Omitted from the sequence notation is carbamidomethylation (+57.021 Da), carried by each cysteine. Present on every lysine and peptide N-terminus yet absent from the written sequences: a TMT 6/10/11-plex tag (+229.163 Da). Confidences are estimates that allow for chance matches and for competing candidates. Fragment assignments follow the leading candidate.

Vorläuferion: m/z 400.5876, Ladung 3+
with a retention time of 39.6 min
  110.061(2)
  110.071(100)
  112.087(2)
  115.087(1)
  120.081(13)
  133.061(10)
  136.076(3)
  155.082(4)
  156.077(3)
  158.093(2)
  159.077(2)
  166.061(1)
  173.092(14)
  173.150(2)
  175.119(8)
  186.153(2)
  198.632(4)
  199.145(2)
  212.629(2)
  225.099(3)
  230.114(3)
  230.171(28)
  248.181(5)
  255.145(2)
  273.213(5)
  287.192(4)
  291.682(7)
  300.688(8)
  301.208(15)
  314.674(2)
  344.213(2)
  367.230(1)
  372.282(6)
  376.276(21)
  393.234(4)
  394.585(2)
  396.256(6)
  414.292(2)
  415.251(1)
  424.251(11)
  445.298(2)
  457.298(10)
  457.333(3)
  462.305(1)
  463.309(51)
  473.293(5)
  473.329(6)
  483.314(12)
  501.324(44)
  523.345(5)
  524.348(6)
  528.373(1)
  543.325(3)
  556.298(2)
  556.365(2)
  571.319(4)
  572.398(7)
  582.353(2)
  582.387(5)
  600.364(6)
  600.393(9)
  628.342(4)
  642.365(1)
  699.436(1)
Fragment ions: 376.276 (y(1) +K) | 463.309 (y(2) +S) | 600.364 (y(3) +H) | 300.688 (y(3)++) | 699.436 (y(4) +V) | 301.208 (b(1) +A) | 501.324 (b(3) +VT) | 600.393 (b(4) +V) | 445.298 (y(2)-H2O) | 582.353 (y(3)-H2O) | 291.682 (y(3)-H2O++) | 483.314 (b(3)-H2O) | 582.387 (b(4)-H2O) | 273.213 (a(1)) | 372.282 (a(2)) | 473.329 (a(3)) | 572.398 (a(4)) | 394.585 (precursor-H2O+++) | 225.099 (internal HS) | 110.071 (imm H) | 230.171 (cleaved tag)
Best candidate: AVTVHSK [0.95]
Chemical formula: C48[13C]8H96N12[15N]2O14
Error: -2.5 ppm
Share of listed intensity explained: 67%
Backbone bonds with an ion: 5 of 6
Source protein: Large ribosomal subunit protein eL19A (RPL19A, P0CX82)
Protein positions: 54-60
Species: Saccharomyces cerevisiae
Precursor neutral mass: 1198.741 Da

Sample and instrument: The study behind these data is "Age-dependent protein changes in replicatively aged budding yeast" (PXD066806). The sample material stems from Saccharomyces cerevisiae. Sample conditions: strain: BY4743 (diploid); material: isolated nuclei. Protease for the digest: trypsin. Mass spectrometer used: Q Exactive.